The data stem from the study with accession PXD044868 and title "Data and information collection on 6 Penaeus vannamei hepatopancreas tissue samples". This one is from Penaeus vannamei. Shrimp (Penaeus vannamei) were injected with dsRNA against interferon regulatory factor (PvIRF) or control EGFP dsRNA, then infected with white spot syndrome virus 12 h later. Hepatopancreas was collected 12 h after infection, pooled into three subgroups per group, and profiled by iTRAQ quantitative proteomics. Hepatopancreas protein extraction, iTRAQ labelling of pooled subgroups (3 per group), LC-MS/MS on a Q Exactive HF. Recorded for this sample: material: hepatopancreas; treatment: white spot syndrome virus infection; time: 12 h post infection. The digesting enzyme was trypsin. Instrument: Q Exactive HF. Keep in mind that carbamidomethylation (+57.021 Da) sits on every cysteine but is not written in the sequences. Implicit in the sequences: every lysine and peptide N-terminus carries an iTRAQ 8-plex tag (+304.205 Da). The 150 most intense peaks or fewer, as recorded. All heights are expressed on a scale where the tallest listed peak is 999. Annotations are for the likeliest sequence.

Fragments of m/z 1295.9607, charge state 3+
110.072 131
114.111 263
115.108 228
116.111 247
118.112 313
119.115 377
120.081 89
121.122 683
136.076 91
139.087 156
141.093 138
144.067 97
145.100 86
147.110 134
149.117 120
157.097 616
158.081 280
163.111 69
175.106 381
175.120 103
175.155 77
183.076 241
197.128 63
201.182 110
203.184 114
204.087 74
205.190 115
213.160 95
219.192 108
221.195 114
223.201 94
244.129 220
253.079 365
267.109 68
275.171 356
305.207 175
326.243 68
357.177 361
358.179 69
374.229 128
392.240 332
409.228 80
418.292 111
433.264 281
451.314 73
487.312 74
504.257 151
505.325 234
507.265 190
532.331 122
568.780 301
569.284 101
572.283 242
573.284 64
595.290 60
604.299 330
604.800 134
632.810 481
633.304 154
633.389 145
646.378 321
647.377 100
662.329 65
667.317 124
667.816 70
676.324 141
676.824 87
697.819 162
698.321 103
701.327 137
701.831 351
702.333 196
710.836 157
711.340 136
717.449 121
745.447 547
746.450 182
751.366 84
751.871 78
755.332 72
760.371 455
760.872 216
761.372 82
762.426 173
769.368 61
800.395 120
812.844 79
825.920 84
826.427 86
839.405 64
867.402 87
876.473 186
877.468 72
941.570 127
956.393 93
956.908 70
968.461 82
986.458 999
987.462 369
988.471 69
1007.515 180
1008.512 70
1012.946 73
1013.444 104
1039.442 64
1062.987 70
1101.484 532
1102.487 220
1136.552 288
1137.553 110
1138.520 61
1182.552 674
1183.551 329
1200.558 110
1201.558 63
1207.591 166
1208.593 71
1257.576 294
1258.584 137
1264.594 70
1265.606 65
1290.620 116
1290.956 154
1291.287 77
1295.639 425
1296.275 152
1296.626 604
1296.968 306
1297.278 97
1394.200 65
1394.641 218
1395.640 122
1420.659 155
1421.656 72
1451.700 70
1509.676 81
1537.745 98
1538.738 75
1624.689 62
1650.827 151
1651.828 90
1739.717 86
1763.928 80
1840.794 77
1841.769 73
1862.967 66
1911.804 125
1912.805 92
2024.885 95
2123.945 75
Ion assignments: 175.120 y1 +R, 572.283 y4 +YSF, 701.327 y5 +E, 800.395 y6 +V, 986.458 y8 +GE, 392.240 b1 +S, 505.325 b2 +I, 633.389 b3 +Q, 762.426 b4 +E, 876.473 b5 +N, 1007.515 b6 +M, 1136.552 b7 +E, 1207.591 b8 +A, 1264.594 b9 +G, 1537.745 b12 +SSV, 1650.827 b13 +L, 1763.928 b14 +I, 1862.967 b15 +V, 968.461 y8-H2O, 1182.552 y10-NH3, 487.312 b2-H2O, 1420.659 b11-H2O, 326.243 int VLI, 110.072 imm. H, 136.076 imm. Y, 114.111 tag reporter, 115.108 tag reporter, 116.111 tag reporter, 118.112 tag reporter, 119.115 tag reporter, 121.122 tag reporter, 573.284 y4 isotope, 987.462 y8 isotope, 988.471 y8 2nd isotope, 1008.512 b6 isotope, 1137.553 b7 isotope, 1183.551 y10-NH3 isotope, 1208.593 b8 isotope, 1265.606 b9 isotope, 1421.656 b11-H2O isotope, 1538.738 b12 isotope, 1651.828 b13 isotope
Rank 1: SIQENMEAGSSVLIVIATDDDHGVNGEVEYSFR
Confidence: 0.99
PTMs: only the fixed ones
Theoretical neutral mass: 3884.8681 Da
Share of listed intensity explained: 33%
Order taken from the database: S10-V12, I16-N25, G26-E27, Y30-F32